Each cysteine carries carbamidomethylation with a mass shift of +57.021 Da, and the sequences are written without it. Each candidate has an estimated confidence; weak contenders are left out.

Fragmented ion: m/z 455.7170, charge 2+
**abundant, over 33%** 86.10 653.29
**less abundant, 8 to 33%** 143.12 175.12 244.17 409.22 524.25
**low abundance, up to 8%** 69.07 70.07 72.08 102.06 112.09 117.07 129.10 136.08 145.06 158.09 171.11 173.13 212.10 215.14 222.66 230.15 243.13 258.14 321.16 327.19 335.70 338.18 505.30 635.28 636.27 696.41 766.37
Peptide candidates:
1) SGIEDAYR, probability 99%
Bonds covered: 6 of 7; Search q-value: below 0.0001; Order not shown by the fragments: S1-G2
Fragment annotation:
175.12: y1+
338.18: y2+
409.22: y3+
524.25: y4+
653.29: y5+
766.37: y6+
145.06: b2+
258.14: b3+
158.09: y1-NH3+
321.16: y2-NH3+
635.28: y5-H2O+
117.07: a2+
230.15: a3+
143.12: int GI-CO
171.11: int GI
215.14: int IE-CO
243.13: int IE
86.10: imm. L/I
102.06: imm. E
112.09: imm. R-NH3
136.08: imm. Y

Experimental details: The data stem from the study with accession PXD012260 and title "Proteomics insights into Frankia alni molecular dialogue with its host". Organism: Frankia alni ACN14a. Experimental condition: strain: ACN14a. Digestion was done with trypsin. Instrument | Q Exactive.